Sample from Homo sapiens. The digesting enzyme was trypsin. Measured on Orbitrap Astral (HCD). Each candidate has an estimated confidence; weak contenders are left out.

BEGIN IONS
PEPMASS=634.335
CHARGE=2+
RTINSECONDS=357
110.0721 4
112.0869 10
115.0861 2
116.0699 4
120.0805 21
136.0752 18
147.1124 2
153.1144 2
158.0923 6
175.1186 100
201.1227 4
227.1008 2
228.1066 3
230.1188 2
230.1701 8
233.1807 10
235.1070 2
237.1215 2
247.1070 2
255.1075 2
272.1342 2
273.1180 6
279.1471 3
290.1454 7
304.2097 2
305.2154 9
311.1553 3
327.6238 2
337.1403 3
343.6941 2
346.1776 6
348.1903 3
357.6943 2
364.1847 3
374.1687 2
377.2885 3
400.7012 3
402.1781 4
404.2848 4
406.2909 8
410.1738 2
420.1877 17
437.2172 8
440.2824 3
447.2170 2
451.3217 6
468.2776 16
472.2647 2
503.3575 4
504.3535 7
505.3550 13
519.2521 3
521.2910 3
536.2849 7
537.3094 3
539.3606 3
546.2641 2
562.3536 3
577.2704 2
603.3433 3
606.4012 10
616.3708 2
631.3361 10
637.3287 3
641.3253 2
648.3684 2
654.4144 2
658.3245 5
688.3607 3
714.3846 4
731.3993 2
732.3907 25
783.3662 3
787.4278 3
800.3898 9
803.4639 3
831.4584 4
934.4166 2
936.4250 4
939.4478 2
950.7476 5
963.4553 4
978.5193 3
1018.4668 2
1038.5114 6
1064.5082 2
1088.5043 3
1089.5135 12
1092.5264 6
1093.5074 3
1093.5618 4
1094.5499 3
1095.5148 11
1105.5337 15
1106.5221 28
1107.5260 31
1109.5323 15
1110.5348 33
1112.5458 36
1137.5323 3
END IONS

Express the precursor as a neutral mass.
1266.655 Da, found by subtracting 1.00728 from the m/z and multiplying the difference by 2.

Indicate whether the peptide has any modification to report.
Yes - a TMTpro tag on the N-terminus.

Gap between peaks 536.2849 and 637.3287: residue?
Observed 101.0438, residue mass 101.0477, matched to threonine (T).

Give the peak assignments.
175.1186 y1 +R, 290.1454 y2 +D, 437.2172 y3 +F, 536.2849 y4 +V, 637.3287 y5 +T, 800.3898 y6 +Y, 400.7012 y6(2+), 468.2776 b1 +[TMTpro]-Y, 631.3361 b2 +Y, 732.3907 b3 +T, 831.4584 b4 +V, 978.5193 b5 +F, 1093.5618 b6 +D, 158.0923 y1-17, 272.1342 y2-18, 273.1180 y2-17, 420.1877 y3-17, 519.2521 y4-17, 783.3662 y6-17, 714.3846 b3-18, 440.2824 a1, 603.3433 a2, 803.4639 a4, 346.1776 int. YTV-18, 348.1903 int. TVF, 364.1847 int. YTV, 112.0869 imm(R-17), 120.0805 imm(F), 136.0752 imm(Y), 305.2154 tag ion

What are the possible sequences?
[TMTpro]-YYTVFDR [0.99]